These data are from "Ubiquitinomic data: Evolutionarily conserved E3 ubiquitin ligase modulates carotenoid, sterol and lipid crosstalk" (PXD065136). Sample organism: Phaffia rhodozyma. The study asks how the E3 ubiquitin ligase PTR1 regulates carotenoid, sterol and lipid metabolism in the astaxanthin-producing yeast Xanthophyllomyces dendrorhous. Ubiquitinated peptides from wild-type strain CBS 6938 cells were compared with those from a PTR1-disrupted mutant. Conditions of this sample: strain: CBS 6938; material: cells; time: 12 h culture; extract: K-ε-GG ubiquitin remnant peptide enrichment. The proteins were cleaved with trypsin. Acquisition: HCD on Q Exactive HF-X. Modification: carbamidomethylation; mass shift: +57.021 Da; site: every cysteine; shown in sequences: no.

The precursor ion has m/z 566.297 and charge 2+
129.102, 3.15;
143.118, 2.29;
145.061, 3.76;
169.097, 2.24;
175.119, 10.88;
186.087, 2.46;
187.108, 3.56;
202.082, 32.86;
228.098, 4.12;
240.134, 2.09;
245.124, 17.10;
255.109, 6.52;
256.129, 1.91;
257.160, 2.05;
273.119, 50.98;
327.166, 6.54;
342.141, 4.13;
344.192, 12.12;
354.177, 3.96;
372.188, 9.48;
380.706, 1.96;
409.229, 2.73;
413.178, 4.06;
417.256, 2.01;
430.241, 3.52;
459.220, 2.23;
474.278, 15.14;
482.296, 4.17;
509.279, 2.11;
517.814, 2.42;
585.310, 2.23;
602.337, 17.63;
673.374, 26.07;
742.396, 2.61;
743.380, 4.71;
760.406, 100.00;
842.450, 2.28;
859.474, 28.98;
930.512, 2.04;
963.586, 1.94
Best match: SGGAVSAQGK(+114.04)R, almost certain
Modified residues: a diglycine remnant of ubiquitin on K10; Chemical formula: C44H78N18O17; Monoisotopic mass: 1130.5792 Da; Explained intensity: 89%; Cleavages seen: 9 of 10; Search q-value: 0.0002; Residues whose order the peaks leave open: S1-G2
Annotation: y1 (175.12); y2 (417.26); y3 (474.28); y4 (602.34); y5 (673.37); y6 (760.41); y6++ (380.71); y7 (859.47); y7++ (430.24); y8 (930.51); b2 (145.06); b3 (202.08); b4 (273.12); b5 (372.19); b6 (459.22); y4-NH3 (585.31); y6-H2O (742.40); y6-NH3 (743.38); y7-NH3 (842.45); b4-H2O (255.11); b5-H2O (354.18); a4 (245.12); a5 (344.19); internal VS-H2O (169.10); internal QG (186.09); internal VS (187.11)